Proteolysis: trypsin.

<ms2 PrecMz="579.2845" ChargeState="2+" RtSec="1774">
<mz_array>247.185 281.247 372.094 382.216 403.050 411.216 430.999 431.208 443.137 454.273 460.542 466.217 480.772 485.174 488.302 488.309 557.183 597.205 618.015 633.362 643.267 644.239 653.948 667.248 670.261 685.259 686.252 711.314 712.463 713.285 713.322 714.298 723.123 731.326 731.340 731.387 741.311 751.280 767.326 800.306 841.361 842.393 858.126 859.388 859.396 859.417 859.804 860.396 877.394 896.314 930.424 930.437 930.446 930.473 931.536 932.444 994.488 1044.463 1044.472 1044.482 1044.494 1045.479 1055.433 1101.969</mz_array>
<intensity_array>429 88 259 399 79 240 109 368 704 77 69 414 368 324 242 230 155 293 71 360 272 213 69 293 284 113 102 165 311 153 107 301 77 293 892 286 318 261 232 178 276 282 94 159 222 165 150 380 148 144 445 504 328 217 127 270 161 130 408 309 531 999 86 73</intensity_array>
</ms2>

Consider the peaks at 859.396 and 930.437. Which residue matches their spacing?
A difference of 71.041 is observed; it matches alanine (A), residue mass 71.037.

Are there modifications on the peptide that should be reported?
Yep: phosphorylation on Y5.

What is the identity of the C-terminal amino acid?
The residue is lysine (K).

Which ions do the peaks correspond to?
m/z 488.309: y4+
m/z 731.340: y5+ +Y[+79.9663]
m/z 859.396: y6+ +Q
m/z 930.437: y7+ +A
m/z 1044.472: y8+ +N
m/z 670.261: b5+
m/z 713.322: y5-H2O+

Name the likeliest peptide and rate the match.
1) INAQY[+79.9663]LEVK 99%

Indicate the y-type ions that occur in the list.
y4, y5, y6, y7 and y8.